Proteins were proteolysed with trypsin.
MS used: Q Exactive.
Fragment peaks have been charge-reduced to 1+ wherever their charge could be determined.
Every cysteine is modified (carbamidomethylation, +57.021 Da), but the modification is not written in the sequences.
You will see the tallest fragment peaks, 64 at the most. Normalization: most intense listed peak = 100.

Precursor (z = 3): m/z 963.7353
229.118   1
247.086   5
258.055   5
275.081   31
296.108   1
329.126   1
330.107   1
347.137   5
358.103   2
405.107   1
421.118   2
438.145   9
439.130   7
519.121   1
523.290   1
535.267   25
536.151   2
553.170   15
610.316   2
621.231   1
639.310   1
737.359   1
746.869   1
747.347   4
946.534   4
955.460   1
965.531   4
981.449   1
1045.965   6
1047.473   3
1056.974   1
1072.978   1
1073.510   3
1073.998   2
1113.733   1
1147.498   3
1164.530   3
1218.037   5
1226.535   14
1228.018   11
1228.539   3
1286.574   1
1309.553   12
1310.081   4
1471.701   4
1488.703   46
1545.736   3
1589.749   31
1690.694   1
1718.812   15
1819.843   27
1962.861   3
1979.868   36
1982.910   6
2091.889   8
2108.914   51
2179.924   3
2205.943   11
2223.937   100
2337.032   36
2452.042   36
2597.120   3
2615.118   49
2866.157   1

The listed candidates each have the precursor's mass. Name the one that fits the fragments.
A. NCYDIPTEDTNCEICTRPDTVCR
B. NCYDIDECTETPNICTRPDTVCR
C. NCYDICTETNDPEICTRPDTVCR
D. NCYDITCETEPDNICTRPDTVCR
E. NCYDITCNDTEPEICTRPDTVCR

Best fit: B
The number of matched b and y ions is 12 for A, 18 for B, 13 for C, 13 for D and 13 for E.

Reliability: 99%
Ions assigned: {"y4": 535.267, "y6": 747.347, "y9": 1164.530, "y10 2+": 639.310, "y12": 1488.703, "y13": 1589.749, "y14": 1718.812, "y15": 1819.843, "y16": 1979.868, "y17": 2108.914, "y18": 2223.937, "y19": 2337.032, "y20": 2452.042, "y20 2+": 1226.535, "y21": 2615.118, "b2": 275.081, "b3": 438.145, "b4": 553.170, "y9-NH3": 1147.498, "y16-NH3": 1962.861, "y17-NH3": 2091.889, "y17-H2O 2+": 1045.965, "y18-H2O": 2205.943, "y21-H2O": 2597.120, "b2-NH3": 258.055, "b3-NH3": 421.118, "b4-NH3": 536.151, "a2": 247.086, "int. DI": 229.118, "int. DEC": 405.107, "int. CYD": 439.130}